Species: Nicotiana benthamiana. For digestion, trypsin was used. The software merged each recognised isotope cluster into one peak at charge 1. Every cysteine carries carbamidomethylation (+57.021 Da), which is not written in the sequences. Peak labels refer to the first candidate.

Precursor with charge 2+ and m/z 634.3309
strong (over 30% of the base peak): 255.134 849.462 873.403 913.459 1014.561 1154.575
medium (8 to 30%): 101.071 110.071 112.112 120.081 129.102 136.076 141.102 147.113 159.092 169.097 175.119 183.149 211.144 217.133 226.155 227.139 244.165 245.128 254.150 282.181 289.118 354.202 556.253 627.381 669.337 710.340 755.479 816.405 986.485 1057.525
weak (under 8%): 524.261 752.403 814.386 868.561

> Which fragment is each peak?
175.12 [y1], 524.26 [y3], 710.34 [y4], 873.40 [y5], 986.49 [y6], 1057.53 [y7], 1154.58 [y8], 211.14 [b2], 282.18 [b3], 183.15 [a2], 136.08 [imm(Y)], 159.09 [imm(W)]

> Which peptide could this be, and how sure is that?
IPAIYWWYR (0.90)

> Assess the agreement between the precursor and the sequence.
m/z calculated: 634.3348. Resulting error: -6.1 ppm.

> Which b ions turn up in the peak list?
b2 and b3.